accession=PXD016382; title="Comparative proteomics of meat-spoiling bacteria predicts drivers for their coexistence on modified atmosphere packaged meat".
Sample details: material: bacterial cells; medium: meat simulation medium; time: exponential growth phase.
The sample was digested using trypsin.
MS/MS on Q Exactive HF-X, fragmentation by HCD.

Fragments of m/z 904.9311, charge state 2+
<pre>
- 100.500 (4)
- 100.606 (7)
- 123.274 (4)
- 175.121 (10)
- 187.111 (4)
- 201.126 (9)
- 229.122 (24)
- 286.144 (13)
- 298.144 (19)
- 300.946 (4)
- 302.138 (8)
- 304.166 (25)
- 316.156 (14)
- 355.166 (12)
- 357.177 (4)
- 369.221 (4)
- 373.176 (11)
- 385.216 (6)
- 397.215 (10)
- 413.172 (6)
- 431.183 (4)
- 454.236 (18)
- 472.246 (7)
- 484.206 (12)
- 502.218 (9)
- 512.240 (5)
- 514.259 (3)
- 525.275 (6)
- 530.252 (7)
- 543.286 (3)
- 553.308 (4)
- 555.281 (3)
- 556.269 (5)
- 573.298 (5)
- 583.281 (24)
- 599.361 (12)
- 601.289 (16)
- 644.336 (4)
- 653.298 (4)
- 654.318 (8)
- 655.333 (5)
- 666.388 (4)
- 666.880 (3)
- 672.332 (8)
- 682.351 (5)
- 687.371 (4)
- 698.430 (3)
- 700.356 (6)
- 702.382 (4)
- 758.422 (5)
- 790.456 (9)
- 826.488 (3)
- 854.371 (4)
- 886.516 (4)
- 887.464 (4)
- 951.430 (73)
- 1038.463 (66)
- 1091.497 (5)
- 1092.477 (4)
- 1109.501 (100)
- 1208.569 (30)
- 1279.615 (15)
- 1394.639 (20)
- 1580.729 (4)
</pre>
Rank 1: VESVDAVASPSNSFDER
How sure: 99%
Elemental formula: C75H117N21O31
Error: +13.9 ppm
Bonds covered: 12 of 16
From protein: Tyrosine--tRNA ligase (tyrS, A0A2R8A3N8)
Organism: Carnobacterium divergens
Measured neutral mass: 1807.848 Da
Stretches of unproven order: V1-E2, S11-N12, S13-D15
What each peak is: y(10) (1109.50) | y(8) (951.43) | y(9) (1038.46) | y(11) (1208.57) | y(2) (304.17) | b(6)-H2O (583.28) | b(2) (229.12) | y(13) (1394.64) | b(3)-H2O (298.14) | b(6) (601.29) | y(12) (1279.62) | b(3) (316.16) | internal VDA (286.14) | internal SVDA (373.18) | b(4)-H2O (397.22) | y(1) (175.12) | a(2) (201.13) | internal SVD (302.14) | b(5) (530.25) | internal VDAV (385.22) | b(7) (700.36) | a(6) (573.30) | y(10)-H2O (1091.50) | b(7)-H2O (682.35) | b(5)-H2O (512.24) | y(10)-NH3 (1092.48) | y(15) (1580.73) | internal ESVD (431.18) | y(7) (854.37) | y(5) (653.30) | internal SV (187.11)